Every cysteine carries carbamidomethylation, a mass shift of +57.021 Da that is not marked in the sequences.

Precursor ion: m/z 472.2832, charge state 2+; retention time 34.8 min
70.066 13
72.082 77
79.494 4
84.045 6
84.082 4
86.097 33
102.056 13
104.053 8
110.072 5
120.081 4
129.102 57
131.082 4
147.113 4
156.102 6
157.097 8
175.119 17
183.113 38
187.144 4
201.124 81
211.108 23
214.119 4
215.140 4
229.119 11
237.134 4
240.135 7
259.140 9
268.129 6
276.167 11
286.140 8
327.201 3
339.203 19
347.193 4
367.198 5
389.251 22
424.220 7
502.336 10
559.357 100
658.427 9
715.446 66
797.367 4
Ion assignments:
- y1 +R, 175.119
- y2 +T, 276.167
- y3 +I, 389.251
- y4 +L, 502.336
- y5 +G, 559.357
- y6 +V, 658.427
- y7 +G, 715.446
- b2 +EV, 229.119
- b3 +G, 286.140
- y2-NH3, 259.140
- b2-H2O, 211.108
- b3-H2O, 268.129
- b4-H2O, 367.198
- b5-H2O, 424.220
- a1, 102.056
- a2, 201.124
- internal-VG-CO, 129.102
- internal-VG, 157.097
- internal-IT-CO, 187.144
- internal-GVG, 214.119
- internal-IT, 215.140
- internal-GVGL, 327.201
- immonium V, 72.082
- immonium E-H2O, 84.045
- immonium L/I, 86.097
Candidate peptides:
1) EVGVGLITR, firm, 99%
Calculated monoisotopic mass: 942.5498 Da
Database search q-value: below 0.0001
Order not fixed by the main ion series: E1-V2

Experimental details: Protein cleavage by trypsin. Fragmentation | HCD.